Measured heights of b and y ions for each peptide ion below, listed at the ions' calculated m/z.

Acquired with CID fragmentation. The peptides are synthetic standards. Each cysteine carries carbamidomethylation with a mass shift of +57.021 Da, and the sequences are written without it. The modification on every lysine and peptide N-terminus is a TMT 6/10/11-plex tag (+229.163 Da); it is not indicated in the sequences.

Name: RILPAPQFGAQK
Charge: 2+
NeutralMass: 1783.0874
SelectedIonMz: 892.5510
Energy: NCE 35
Mz: [376.276,386.271,439.295,454.264,499.355,503.324,504.334,575.371,576.858,605.369,612.439,632.393,640.887,704.917,709.492,779.461,780.529,877.582,907.520,1004.573,1005.641,1075.610,1152.709,1172.662,1209.731,1280.768,1285.747,1398.831,1408.826]
height: [279,206,29,103,103,44,176,118,15,455,353,323,44,103,29,264,455,59,29,779,397,59,132,999,88,147,191,191,264]
ion: ["y1","b1","b6^2+","y6^2+","b2","b7^2+","y2","y3","b8^2+","b9^2+","b3","y4","b10^2+","b11^2+","b4","y5","b5","b6","y6","y7","b7","y8","b8","y9","b9","b10","y10","y11","b11"]

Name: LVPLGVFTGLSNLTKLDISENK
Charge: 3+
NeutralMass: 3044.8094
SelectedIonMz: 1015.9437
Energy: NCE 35
Mz: [343.254,376.276,442.323,490.319,619.361,652.460,702.927,706.393,709.481,753.451,808.549,809.993,819.477,867.014,910.530,934.504,955.618,967.072,995.583,1000.121,1046.107,1047.588,1056.666,1113.687,1119.641,1169.175,1170.719,1197.686,1214.235,1226.771,1254.228,1278.756,1302.754,1313.803,1335.778,1352.288,1404.846,1427.846,1505.894,1540.930,1618.978,1733.021,1820.053]
height: [110,30,190,50,20,20,20,80,50,30,70,50,190,30,50,90,40,110,50,50,70,90,90,180,90,60,60,90,20,20,20,50,999,10,50,390,30,20,30,10,10,20,20]
ion: ["b1","y1","b2","y2","y3","b4","y8^2+","y4","b5","y9^2+","b6","y10^2+","y5","y11^2+","y12^2+","y6","b7","y13^2+","y14^2+","b15^2+","y15^2+","y7","b8","b9","y16^2+","y17^2+","b18^2+","y18^2+","b19^2+","b10","y19^2+","b20^2+","y20^2+","b11","b21^2+","y21^2+","y8","b12","y9","b13","y10","y11","y12"]

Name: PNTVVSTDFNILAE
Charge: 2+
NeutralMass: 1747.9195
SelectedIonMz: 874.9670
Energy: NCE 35
Mz: [332.182,559.309,641.382,706.377,740.450,821.404,827.482,922.452,928.530,1009.484,1043.557,1108.552,1190.625,1304.668,1417.752]
height: [125,42,416,42,999,167,167,83,250,375,125,208,167,125,541]
ion: ["y3","y5","b4","y6","b5","y7","b6","y8","b7","y9","b8","y10","b9","b10","b11"]

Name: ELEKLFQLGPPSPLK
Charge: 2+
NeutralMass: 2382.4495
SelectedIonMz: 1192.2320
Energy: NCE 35
Mz: [359.213,376.276,472.297,489.360,586.413,601.339,673.445,730.450,758.961,770.497,807.487,867.550,892.066,899.529,924.572,948.056,956.587,958.597,1004.598,1013.129,1037.656,1071.681,1165.714,1218.750,1312.783,1346.808,1425.867,1459.892,1516.914,1613.967,1711.019,1783.125,1798.052,1912.167]
height: [10,120,20,20,360,50,130,10,40,190,20,839,180,40,899,20,20,210,70,140,310,280,130,220,220,559,90,879,999,50,10,80,290,40]
ion: ["b1","y1","b2","y2","y3","b3","y4","b8^2+","b9^2+","y5","b10^2+","y6","y12^2+","b12^2+","y7","b13^2+","y13^2+","b4","b14^2+","y14^2+","y8","b5","y9","b6","y10","b7","y11","b8","b9","b10","b11","y12","b12","y13"]

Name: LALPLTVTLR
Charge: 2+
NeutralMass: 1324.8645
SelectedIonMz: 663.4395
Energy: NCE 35
Mz: [288.203,343.254,389.251,414.291,488.319,527.375,589.367,624.428,702.451,737.512,799.504,838.560,912.588,937.628,983.625,1038.676,1151.760]
height: [10,310,20,579,20,699,60,30,40,180,999,150,300,90,539,90,40]
ion: ["y2","b1","y3","b2","y4","b3","y5","b4","y6","b5","y7","b6","y8","b7","y9","b8","b9"]

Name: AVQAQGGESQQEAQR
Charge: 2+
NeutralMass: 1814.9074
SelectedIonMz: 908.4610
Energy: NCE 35
Mz: [301.207,374.215,400.276,503.257,528.334,545.250,599.371,631.316,708.827,727.430,759.374,784.451,841.473,846.406,970.516,975.449,1032.470,1057.548,1089.492,1185.606,1217.551,1288.588,1313.665,1416.646,1442.707,1513.744,1515.715,1641.803]
height: [482,178,482,107,749,54,161,143,71,767,143,321,196,999,785,71,375,285,660,232,446,696,178,357,624,250,196,321]
ion: ["b1","y3","b2","y4","b3","y10^2+","b4","y5","y13^2+","b5","y6","b6","b7","y7","b8","y8","y9","b9","y10","b10","y11","y12","b11","y13","b12","b13","y14","b14"]